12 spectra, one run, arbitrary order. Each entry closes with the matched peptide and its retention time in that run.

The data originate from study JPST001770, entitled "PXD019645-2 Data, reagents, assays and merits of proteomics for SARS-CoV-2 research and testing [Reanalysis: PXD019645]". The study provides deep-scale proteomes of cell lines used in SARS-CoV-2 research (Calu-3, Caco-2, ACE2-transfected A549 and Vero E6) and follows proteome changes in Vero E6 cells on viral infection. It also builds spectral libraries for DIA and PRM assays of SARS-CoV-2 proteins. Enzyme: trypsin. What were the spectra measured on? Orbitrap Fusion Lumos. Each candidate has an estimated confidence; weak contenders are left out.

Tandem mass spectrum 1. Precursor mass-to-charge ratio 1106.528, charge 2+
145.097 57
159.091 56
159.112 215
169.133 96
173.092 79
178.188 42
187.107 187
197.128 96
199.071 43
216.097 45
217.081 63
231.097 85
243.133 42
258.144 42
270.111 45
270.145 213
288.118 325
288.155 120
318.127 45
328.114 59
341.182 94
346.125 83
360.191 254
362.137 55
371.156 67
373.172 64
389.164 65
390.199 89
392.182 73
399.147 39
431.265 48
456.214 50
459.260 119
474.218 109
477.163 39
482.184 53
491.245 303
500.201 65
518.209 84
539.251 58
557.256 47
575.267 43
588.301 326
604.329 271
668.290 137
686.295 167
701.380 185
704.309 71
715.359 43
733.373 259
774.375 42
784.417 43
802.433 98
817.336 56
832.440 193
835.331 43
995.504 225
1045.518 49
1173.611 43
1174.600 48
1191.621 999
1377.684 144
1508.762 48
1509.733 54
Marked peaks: 145.097 internal-TA-CO | 159.091 imm. W | 159.112 a2 | 169.133 internal-PV-CO | 173.092 internal-TA | 187.107 b2 | 197.128 internal-PV | 199.071 internal-DT-H2O | 216.097 internal-TN | 217.081 internal-DT | 231.097 internal-TE | 243.133 internal-EL | 258.144 y2-H2O | 270.145 b3-H2O | 288.118 internal-TAD | 288.155 b3 | 318.127 internal-MW | 328.114 internal-DTE-H2O | 341.182 b4-H2O | 346.125 internal-DTE | 360.191 internal-PVY | 362.137 internal-TEM | 373.172 y3-NH3 | 389.164 internal-TADT | 390.199 y3 | 392.182 internal-YVE | 459.260 internal-PVYV | 474.218 b5 | 477.163 internal-DTEM | 491.245 y4 | 557.256 b6-H2O | 575.267 b6 | 588.301 internal-PVYVE | 604.329 y5 | 686.295 b7-H2O | 704.309 b7 | 715.359 y6-H2O | 733.373 y6 | 817.336 b8-H2O | 832.440 y7 | 995.504 y8 | 1173.611 y10-H2O | 1174.600 y10-NH3 | 1191.621 y10
Candidates:
  SVTADTEMWPVYVELTNEK - firm
RT (min): 15.4

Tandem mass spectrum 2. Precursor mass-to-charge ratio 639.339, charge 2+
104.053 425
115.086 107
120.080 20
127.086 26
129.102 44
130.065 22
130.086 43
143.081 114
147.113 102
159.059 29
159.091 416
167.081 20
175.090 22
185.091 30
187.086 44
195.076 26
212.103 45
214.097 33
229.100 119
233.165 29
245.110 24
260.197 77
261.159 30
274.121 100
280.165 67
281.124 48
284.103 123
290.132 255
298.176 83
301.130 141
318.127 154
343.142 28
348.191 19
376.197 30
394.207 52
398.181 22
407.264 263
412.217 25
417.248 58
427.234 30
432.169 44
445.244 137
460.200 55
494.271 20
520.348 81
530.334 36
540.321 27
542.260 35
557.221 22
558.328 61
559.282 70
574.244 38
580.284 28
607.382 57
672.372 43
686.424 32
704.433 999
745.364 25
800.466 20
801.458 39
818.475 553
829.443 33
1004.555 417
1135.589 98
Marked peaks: 104.053 imm. M | 115.086 a2 | 120.080 imm. F | 129.102 y1-H2O | 130.086 y1-NH3 | 143.081 b2 | 147.113 y1 | 159.091 imm. W | 167.081 internal-PS-H2O | 185.091 internal-PS | 212.103 internal-NP | 233.165 internal-IF-CO | 260.197 y2 | 261.159 internal-IF | 274.121 b3 | 280.165 internal-PSI-H2O | 290.132 internal-MW-CO | 298.176 internal-PSI | 301.130 internal-WN | 318.127 internal-MW | 348.191 internal-SIF | 398.181 internal-WNP | 407.264 y3 | 412.217 internal-NPSI | 432.169 internal-MWN | 445.244 internal-PSIF | 460.200 b4 | 494.271 y8-NH3++ | 520.348 y4 | 557.221 b5-NH3 | 558.328 internal-PSIFL | 574.244 b5 | 607.382 y5 | 686.424 y6-H2O | 704.433 y6 | 800.466 y7-H2O | 818.475 y7 | 1004.555 y8 | 1135.589 y9
Candidates:
  AAMWNPSIFLK - firm
RT (min): 14.5

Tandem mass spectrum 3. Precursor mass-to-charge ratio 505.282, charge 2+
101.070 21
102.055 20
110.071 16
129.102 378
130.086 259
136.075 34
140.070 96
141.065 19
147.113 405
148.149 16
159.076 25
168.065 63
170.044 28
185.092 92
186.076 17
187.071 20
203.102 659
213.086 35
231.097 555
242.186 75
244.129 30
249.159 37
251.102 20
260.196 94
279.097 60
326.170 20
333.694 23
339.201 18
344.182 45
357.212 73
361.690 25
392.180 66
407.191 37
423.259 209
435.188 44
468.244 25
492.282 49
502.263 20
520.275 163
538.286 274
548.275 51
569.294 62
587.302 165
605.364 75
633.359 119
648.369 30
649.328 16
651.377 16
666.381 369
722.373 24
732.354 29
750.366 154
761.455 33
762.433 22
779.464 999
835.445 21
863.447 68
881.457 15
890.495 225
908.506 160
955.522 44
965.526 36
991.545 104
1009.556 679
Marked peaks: 102.055 imm. E | 129.102 y1-H2O | 130.086 y1-NH3 | 136.075 imm. Y | 147.113 y1 | 203.102 a2 | 213.086 b2-H2O | 231.097 b2 | 242.186 y2-H2O | 244.129 internal-KD | 251.102 internal-DY-CO | 260.196 y2 | 279.097 internal-DY | 326.170 b3-H2O | 333.694 y5++ | 344.182 b3 | 357.212 internal-LKD | 392.180 internal-DYL | 407.191 internal-KDY | 423.259 y3 | 520.275 y4-H2O | 538.286 y4 | 569.294 b5-H2O | 587.302 b5 | 648.369 y5-H2O | 666.381 y5 | 722.373 a6 | 732.354 b6-H2O | 750.366 b6 | 761.455 y6-H2O | 762.433 y6-NH3 | 779.464 y6 | 863.447 b7 | 890.495 y7-H2O | 908.506 y7 | 1009.556 parent
Candidates:
  TELKDYLK - firm
RT (min): 7.3

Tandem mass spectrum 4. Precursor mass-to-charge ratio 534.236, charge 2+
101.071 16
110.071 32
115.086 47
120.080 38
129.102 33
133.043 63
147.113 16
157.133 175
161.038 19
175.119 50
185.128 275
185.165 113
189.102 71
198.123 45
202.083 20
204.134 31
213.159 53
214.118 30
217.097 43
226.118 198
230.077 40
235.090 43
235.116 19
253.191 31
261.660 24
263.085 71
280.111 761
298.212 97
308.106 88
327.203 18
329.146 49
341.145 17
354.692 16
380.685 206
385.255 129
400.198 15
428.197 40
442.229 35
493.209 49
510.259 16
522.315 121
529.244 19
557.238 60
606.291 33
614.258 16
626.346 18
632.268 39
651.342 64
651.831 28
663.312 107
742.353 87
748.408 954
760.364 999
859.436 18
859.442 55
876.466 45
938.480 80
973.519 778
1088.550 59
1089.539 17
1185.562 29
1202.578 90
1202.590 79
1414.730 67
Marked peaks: 120.080 imm. F | 129.102 y1-H2O | 133.043 a1 | 147.113 y1 | 204.134 y2 | 280.111 a2 | 308.106 b2 | 380.685 y7++ | 428.197 internal-PGLC[Carbamidomethyl] | 493.209 y4 | 557.238 internal-PGLC[Carbamidomethyl]E | 606.291 y5 | 614.258 internal-PGLC[Carbamidomethyl]EG | 663.312 y6 | 742.353 y7-H2O | 760.364 y7
Candidates:
  C[Carbamidomethyl]FPGLC[Carbamidomethyl]EGK - firm
RT (min): 8.2

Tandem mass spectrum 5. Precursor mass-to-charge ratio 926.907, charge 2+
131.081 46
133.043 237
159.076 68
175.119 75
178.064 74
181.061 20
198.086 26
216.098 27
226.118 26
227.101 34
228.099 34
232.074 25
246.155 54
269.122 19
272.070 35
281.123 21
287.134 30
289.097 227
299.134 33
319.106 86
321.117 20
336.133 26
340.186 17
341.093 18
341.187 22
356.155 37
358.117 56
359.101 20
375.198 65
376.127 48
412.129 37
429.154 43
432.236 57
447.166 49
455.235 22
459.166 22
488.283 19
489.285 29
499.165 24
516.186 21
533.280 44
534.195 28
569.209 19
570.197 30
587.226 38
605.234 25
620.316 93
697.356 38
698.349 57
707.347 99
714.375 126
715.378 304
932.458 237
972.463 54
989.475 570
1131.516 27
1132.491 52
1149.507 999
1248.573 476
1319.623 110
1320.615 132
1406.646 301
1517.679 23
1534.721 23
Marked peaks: 131.081 a2 | 133.043 imm. C(cam) | 159.076 b2 | 175.119 y1 | 198.086 internal-QS-H2O | 216.098 internal-QS | 226.118 internal-PQ | 232.074 internal-AC[Carbamidomethyl] | 246.155 y2 | 269.122 internal-QSA-H2O | 287.134 internal-QSA | 289.097 internal-C[Carbamidomethyl]Q | 319.106 b3 | 358.117 internal-C[Carbamidomethyl]QS-H2O | 376.127 internal-C[Carbamidomethyl]QS | 429.154 b4-H2O | 432.236 y3 | 447.166 b4 | 516.186 b5-H2O | 533.280 y4 | 534.195 b5 | 587.226 b6-H2O | 605.234 b6 | 620.316 y5 | 707.347 y6 | 932.458 y8 | 972.463 y9-NH3 | 989.475 y9 | 1131.516 y10-H2O | 1132.491 y10-NH3 | 1149.507 y10 | 1248.573 y11 | 1319.623 y12 | 1320.615 y12 isotope | 1406.646 y13 | 1517.679 y14-NH3 | 1534.721 y14
Candidates:
  SAC[Carbamidomethyl]QSAVC[Carbamidomethyl]GPQSSTWAR - firm
RT (min): 7.1

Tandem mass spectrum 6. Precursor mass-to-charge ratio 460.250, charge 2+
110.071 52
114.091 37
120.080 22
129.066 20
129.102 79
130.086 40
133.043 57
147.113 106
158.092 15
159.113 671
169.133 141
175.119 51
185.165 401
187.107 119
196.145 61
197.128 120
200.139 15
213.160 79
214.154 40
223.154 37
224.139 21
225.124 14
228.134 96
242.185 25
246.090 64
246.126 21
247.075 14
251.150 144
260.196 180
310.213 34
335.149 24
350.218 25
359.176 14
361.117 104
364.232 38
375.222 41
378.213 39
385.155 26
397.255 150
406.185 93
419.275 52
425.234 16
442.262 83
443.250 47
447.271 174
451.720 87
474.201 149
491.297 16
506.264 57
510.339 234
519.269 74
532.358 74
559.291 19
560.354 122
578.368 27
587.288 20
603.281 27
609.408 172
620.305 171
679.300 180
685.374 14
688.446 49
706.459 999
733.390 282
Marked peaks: 129.102 y1-H2O | 130.086 y1-NH3 | 147.113 y1 | 159.113 a2 | 187.107 b2 | 242.185 y2-H2O | 260.196 y2 | 359.176 internal-INM | 361.117 internal-NMD | 375.222 y3 | 474.201 internal-INMD | 506.264 y4 | 603.281 y5-NH3 | 620.305 y5 | 733.390 y6
Candidates:
  SVINMDIK - firm
RT (min): 9.2

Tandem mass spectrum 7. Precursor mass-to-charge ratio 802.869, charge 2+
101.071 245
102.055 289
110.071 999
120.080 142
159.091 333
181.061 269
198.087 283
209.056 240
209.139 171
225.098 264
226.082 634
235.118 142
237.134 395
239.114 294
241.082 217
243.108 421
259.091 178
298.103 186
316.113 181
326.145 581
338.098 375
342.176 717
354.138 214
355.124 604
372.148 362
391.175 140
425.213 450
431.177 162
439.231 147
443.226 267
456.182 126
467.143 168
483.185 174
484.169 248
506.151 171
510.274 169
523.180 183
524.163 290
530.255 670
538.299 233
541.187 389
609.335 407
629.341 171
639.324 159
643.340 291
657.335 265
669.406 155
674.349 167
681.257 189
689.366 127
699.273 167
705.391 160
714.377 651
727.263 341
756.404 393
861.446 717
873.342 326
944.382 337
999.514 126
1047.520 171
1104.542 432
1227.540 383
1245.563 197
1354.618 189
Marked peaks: 101.071 a1 | 102.055 imm. E | 110.071 imm. H | 120.080 imm. F | 159.091 imm. W | 209.139 internal-HV-CO | 225.098 b2-H2O | 226.082 b2-NH3 | 237.134 internal-HV | 239.114 internal-TH | 241.082 internal-EE-H2O | 243.108 b2 | 259.091 internal-EE | 298.103 internal-EEG-H2O | 316.113 internal-EEG | 326.145 internal-STH | 342.176 y3 | 354.138 b3-H2O | 355.124 b3-NH3 | 372.148 b3 | 391.175 internal-GWF | 425.213 y4-H2O | 439.231 internal-LSTH | 443.226 y4 | 483.185 b4-H2O | 484.169 b4-NH3 | 530.255 y5 | 541.187 b5-NH3 | 643.340 y6 | 714.377 y7 | 727.263 b6-NH3 | 861.446 y8 | 873.342 b7-H2O | 944.382 b8-H2O | 1047.520 y9 | 1104.542 y10 | 1245.563 b11-H2O
Candidates:
  QNEEGWFALSTHVS - firm
RT (min): 12.7

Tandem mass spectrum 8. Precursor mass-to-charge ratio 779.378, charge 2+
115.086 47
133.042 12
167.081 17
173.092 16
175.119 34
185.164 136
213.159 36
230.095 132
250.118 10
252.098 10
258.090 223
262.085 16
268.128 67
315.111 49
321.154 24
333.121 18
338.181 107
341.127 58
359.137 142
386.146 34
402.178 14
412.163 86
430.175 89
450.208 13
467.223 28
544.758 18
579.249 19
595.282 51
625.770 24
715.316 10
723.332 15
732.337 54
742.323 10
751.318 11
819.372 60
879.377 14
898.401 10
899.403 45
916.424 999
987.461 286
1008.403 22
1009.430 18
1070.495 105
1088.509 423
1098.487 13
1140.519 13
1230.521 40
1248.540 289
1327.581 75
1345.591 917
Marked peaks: 133.042 imm. C(cam) | 173.092 internal-TA | 175.119 y1 | 185.164 a2 | 213.159 b2 | 230.095 internal-PC[Carbamidomethyl]-CO | 258.090 internal-PC[Carbamidomethyl] | 262.085 internal-C[Carbamidomethyl]T | 315.111 internal-C[Carbamidomethyl]TA-H2O | 321.154 y2-NH3 | 333.121 internal-C[Carbamidomethyl]TA | 338.181 y2 | 341.127 internal-PC[Carbamidomethyl]T-H2O | 359.137 internal-PC[Carbamidomethyl]T | 430.175 internal-PC[Carbamidomethyl]TA | 450.208 internal-PSHQ | 467.223 y3 | 544.758 y9++ | 579.249 internal-PSHQE | 595.282 y4 | 715.316 y5-NH3 | 732.337 y5 | 819.372 y6 | 899.403 y7-NH3 | 916.424 y7 | 987.461 y8 | 1070.495 y9-H2O | 1088.509 y9 | 1230.521 y10-H2O | 1248.540 y10 | 1327.581 y11-H2O | 1345.591 y11
Candidates:
  LVPC[Carbamidomethyl]TAPSHQEYR - firm
RT (min): 5.4

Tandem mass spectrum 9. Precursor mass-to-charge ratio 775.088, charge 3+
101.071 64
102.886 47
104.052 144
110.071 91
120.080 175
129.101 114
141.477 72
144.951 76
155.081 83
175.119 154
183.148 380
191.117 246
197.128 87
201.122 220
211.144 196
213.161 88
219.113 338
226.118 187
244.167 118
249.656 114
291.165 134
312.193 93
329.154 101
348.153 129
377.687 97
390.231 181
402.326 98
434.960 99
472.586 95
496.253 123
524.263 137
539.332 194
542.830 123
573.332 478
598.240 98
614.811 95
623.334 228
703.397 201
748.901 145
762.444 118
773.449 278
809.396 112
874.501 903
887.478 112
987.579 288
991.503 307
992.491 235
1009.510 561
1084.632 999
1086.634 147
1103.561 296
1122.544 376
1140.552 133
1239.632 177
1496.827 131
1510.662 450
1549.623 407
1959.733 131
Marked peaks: 104.052 imm. M | 110.071 imm. H | 175.119 y1 | 183.148 internal-PI-CO | 197.128 internal-VP | 201.122 internal-LS | 211.144 internal-PI | 312.193 internal-PIT | 496.253 b9-H2O++ | 524.263 b4 | 573.332 y5 | 623.334 b5 | 773.449 y7 | 809.396 b7 | 874.501 y8 | 987.579 y9 | 991.503 b9-H2O | 1009.510 b9 | 1084.632 y10 | 1122.544 b10-H2O | 1140.552 b10 | 1239.632 b11 | 1496.827 y14-H2O
Candidates:
  LC[Carbamidomethyl]LHVADLSMVPITSLPSTLR - firm
RT (min): 15.9

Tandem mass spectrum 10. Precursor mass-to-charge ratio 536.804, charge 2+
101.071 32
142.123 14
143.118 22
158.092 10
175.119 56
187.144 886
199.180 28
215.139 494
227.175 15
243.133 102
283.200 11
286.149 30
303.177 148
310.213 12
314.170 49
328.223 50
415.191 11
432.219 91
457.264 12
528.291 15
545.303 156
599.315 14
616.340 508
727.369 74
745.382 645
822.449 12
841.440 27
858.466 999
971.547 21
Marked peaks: 101.071 imm. Q | 158.092 y1-NH3 | 175.119 y1 | 187.144 a2 | 199.180 internal-LL-CO | 215.139 b2 | 227.175 internal-LL | 243.133 internal-LE | 286.149 y2-NH3 | 303.177 y2 | 310.213 b3-H2O | 314.170 internal-LEA | 328.223 b3 | 415.191 y3-NH3 | 432.219 y3 | 457.264 b4 | 528.291 parent-NH3++ | 545.303 y4 | 599.315 y5-NH3 | 616.340 y5 | 727.369 y6-H2O | 745.382 y6 | 841.440 y7-NH3 | 858.466 y7 | 971.547 y8
Candidates:
  TLLEALEQR - firm
RT (min): 11.4

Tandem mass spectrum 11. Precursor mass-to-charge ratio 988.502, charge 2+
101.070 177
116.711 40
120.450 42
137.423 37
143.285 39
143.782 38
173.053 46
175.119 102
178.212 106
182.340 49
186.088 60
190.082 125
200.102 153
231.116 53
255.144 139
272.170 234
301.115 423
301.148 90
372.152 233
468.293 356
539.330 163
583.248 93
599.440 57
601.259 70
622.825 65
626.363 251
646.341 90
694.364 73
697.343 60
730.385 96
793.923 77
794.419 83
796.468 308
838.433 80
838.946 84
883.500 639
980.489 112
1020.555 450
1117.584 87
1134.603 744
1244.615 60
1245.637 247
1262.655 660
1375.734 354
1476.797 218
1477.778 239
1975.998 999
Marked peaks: 101.070 imm. Q | 173.053 b2 | 175.119 y1 | 186.088 internal-GQ | 200.102 internal-QA | 255.144 y2-NH3 | 272.170 y2 | 301.115 b3 | 372.152 b4 | 468.293 y4 | 539.330 y5 | 583.248 b6-H2O | 601.259 b6 | 622.825 y12-H2O++ | 626.363 y6 | 730.385 y14-NH3++ | 793.923 y15-H2O++ | 794.419 y15-NH3++ | 796.468 y8 | 883.500 y9 | 1020.555 y10 | 1117.584 y11-NH3 | 1134.603 y11 | 1245.637 y12-NH3 | 1262.655 y12 | 1375.734 y13 | 1476.797 y14 | 1975.998 parent
Candidates:
  DGQAQTLQNHSGLSAPVPR - firm
RT (min): 7.9

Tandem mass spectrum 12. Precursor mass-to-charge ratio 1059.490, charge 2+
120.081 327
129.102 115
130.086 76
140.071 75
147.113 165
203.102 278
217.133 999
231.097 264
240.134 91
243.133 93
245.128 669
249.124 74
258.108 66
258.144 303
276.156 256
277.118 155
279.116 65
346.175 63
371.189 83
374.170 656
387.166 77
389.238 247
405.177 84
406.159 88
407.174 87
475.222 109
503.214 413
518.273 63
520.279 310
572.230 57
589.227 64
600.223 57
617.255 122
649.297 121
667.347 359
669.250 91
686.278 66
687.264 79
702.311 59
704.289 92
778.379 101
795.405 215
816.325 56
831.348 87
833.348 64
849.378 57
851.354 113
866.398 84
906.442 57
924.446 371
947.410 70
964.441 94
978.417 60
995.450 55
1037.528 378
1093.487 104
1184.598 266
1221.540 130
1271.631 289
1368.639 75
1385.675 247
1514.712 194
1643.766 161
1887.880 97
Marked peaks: 120.081 imm. F | 129.102 y1-H2O | 130.086 y1-NH3 | 147.113 y1 | 203.102 a2 | 217.133 internal-PF-CO | 231.097 b2 | 243.133 internal-LE | 245.128 internal-PF | 249.124 internal-FE-CO | 258.108 internal-EQ | 258.144 y2-H2O | 276.156 y2 | 277.118 internal-FE | 279.116 internal-FM | 371.189 internal-LEQ | 374.170 internal-EPF | 387.166 internal-EQF-H2O | 389.238 y3 | 405.177 internal-EQF | 406.159 internal-FEE | 407.174 internal-QFM | 475.222 b4 | 503.214 internal-EPFE | 520.279 y4 | 617.255 internal-PFEEN | 667.347 y5 | 704.289 internal-PFEENS | 778.379 y6-NH3 | 795.405 y6 | 906.442 y7-H2O | 924.446 y7 | 1037.528 y8 | 1184.598 y9 | 1271.631 y10 | 1368.639 y11-NH3 | 1385.675 y11 | 1514.712 y12 | 1643.766 y13 | 1887.880 y15
Candidates:
  TEPFEENSFLEQFMIEK - firm
RT (min): 16.4